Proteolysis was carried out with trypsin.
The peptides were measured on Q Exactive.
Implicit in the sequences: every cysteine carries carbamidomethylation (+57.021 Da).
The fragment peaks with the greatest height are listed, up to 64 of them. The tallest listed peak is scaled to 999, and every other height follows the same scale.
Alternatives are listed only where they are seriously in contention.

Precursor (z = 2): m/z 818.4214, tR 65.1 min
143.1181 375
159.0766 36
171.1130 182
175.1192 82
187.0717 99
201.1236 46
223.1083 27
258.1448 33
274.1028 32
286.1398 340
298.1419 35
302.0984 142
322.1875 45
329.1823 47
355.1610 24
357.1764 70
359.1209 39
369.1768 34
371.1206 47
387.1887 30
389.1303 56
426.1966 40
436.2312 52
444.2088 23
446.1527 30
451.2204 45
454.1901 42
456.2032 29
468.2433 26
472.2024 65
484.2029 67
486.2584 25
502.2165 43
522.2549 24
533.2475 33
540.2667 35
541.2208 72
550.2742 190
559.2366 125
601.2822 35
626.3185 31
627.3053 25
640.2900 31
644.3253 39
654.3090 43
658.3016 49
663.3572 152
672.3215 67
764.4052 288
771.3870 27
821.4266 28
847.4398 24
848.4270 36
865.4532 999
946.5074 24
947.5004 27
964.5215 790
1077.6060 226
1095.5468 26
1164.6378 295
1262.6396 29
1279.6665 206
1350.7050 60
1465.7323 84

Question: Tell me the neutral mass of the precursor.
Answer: That works out to 1634.828 Da: (m/z − 1.00728) × 2.

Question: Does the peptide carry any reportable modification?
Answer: None to report.

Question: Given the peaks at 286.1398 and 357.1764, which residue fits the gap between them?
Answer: They sit 71.0366 apart, and that matches alanine (A) (residue mass 71.0371).

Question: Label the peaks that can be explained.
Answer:
ion	m/z
a2	143.1181
int(DA-CO)	159.0766
b2	171.1130
y1	175.1192
int(DA)	187.0717
int(SL)	201.1236
a3	258.1448
int(ADS)	274.1028
b3	286.1398
int(DAD)	302.0984
y2	322.1875
a4	329.1823
b4	357.1764
int(ADSL)	387.1887
int(DADS)	389.1303
y3	436.2312
a5	444.2088
b5-H2O	454.1901
b5	472.2024
y4-NH3	533.2475
b6-H2O	541.2208
y4	550.2742
b6	559.2366
a7	644.3253
b7-H2O	654.3090
y5	663.3572
b7	672.3215
y6	764.4052
b8	771.3870
y7-H2O	847.4398
y7-NH3	848.4270
y7	865.4532
y8-H2O	946.5074
y8-NH3	947.5004
y8	964.5215
y9	1077.6060
y10	1164.6378
y11-NH3	1262.6396
y11	1279.6665
y12	1350.7050
y13	1465.7323

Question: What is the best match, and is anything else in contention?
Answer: GIDADSLVTTLNNFR
Confidence: very high

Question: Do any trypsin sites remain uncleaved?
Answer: None.

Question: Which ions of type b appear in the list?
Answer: b2, b3, b4, b5, b6, b7 and b8.

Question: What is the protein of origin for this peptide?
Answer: tRNA/rRNA methyltransferase (GPY51_11705, A0A6L9JNP8), residues 244 to 258.